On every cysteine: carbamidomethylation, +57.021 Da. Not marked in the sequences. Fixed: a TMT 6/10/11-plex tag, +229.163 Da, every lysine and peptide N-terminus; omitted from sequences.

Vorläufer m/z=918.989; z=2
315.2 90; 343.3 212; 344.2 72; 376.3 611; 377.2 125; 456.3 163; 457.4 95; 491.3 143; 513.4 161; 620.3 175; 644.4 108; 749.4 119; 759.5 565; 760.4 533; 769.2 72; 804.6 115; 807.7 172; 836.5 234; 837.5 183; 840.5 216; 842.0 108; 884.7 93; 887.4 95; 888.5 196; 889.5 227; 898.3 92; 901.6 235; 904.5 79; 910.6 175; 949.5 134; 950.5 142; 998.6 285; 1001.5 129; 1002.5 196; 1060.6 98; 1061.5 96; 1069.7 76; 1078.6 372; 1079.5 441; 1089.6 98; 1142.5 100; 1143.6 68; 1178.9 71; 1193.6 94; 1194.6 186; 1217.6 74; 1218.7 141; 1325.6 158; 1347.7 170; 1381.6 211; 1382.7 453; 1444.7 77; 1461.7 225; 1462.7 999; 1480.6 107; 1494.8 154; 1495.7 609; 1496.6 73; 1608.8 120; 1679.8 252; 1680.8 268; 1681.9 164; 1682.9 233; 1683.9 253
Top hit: ILGMDELSEEDK
Confidence in the match: 0.99
Mods: only the fixed ones | Explained intensity: 35% | From protein: ATP synthase F(1) complex subunit beta, mitochondrial (ATP5F1B, P06576) | Residues: 440-451 | Organism: Homo sapiens | Precursor neutral mass: 1835.963 Da
Peak assignments:
315.2 90 "a1"; 343.3 212 "b1"; 344.2 72 "none"; 376.3 611 "y1"; 377.2 125 "y1 13C"; 456.3 163 "b2"; 457.4 95 "none"; 491.3 143 "y2"; 513.4 161 "b3"; 620.3 175 "y3"; 644.4 108 "b4"; 749.4 119 "y4"; 759.5 565 "b5"; 760.4 533 "none"; 769.2 72 "none"; 804.6 115 "none"; 807.7 172 "none"; 836.5 234 "y5"; 837.5 183 "none"; 840.5 216 "none"; 842.0 108 "none"; 884.7 93 "none"; 887.4 95 "none"; 888.5 196 "b6"; 889.5 227 "none"; 898.3 92 "none"; 901.6 235 "none"; 904.5 79 "none"; 910.6 175 "none"; 949.5 134 "y6"; 950.5 142 "none"; 998.6 285 "none"; 1001.5 129 "b7"; 1002.5 196 "none"; 1060.6 98 "y7-H2O or a8"; 1061.5 96 "none"; 1069.7 76 "none"; 1078.6 372 "y7"; 1079.5 441 "none"; 1089.6 98 "none"; 1142.5 100 "none"; 1143.6 68 "none"; 1178.9 71 "none"; 1193.6 94 "y8"; 1194.6 186 "none"; 1217.6 74 "b9"; 1218.7 141 "none"; 1325.6 158 "none"; 1347.7 170 "none"; 1381.6 211 "y10"; 1382.7 453 "none"; 1444.7 77 "b11-NH3"; 1461.7 225 "b11"; 1462.7 999 "none"; 1480.6 107 "none"; 1494.8 154 "y11"; 1495.7 609 "none"; 1496.6 73 "none"; 1608.8 120 "none"; 1679.8 252 "none"; 1680.8 268 "none"; 1681.9 164 "none"; 1682.9 233 "none"; 1683.9 253 "none"

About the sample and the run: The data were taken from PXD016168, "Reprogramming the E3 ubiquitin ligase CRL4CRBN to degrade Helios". In terms of species, the sample is from Homo sapiens. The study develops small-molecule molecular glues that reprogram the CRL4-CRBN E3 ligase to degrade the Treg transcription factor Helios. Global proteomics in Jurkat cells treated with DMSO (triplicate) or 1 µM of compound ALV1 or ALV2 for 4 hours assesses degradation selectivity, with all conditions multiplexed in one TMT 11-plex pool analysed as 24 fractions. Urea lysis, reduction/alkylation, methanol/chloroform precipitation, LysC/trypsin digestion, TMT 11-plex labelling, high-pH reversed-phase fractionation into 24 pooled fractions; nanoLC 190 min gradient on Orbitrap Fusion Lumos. Conditions of this sample: run type: fraction series; strain: Jurkat; material: cells; health: T-cell acute lymphoblastic leukemia cell line; time: 4 hours; tmt channels: vehicle (DMSO) x3, ALV1 1 µM, ALV2 1 µM; fraction: 3. Proteolysis: trypsin. Precursors were fragmented using CID; instrument: Orbitrap Fusion Lumos. MS2 resolution: low (0.5 m/z tolerance).